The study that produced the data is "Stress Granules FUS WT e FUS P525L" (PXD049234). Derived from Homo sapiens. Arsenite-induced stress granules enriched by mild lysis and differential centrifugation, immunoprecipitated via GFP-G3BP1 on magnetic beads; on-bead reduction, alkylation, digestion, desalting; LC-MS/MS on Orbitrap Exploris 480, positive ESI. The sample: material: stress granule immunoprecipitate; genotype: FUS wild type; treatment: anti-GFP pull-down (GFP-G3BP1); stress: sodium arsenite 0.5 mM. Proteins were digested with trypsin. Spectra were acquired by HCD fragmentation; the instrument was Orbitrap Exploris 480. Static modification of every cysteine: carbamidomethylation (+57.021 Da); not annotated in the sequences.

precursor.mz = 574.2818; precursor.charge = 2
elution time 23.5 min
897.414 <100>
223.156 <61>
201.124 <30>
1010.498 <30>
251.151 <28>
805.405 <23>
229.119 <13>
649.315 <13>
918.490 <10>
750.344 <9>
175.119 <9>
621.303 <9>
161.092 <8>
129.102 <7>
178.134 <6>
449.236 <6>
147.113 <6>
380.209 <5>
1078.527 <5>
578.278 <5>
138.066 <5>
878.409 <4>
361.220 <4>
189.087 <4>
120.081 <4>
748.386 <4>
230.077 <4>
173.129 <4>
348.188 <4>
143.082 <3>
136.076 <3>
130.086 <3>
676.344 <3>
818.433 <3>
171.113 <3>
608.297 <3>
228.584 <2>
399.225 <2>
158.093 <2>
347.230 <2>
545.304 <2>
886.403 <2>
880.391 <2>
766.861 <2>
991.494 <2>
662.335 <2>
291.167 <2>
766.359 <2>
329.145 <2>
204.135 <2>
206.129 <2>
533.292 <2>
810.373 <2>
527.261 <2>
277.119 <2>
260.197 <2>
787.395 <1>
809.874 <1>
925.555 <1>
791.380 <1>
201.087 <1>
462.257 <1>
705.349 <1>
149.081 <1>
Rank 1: HIFEMESVR - very strong, 99%
PTMs: none
Elemental formula: C50H78N14O15S
Mass error: -0.1 ppm
Bond coverage: 6 of 8
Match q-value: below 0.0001
Observed mass: 1146.549 Da
Labelled peaks: Imm-F 120.081; y1-17 158.093; y1 175.119; a2 223.156; b2 251.151; internal-FE 277.119; y3 361.220; b3-18 380.209; b4 527.261; y5 621.303; y6 750.344; y7-17 880.391; y7 897.414; y8 1010.498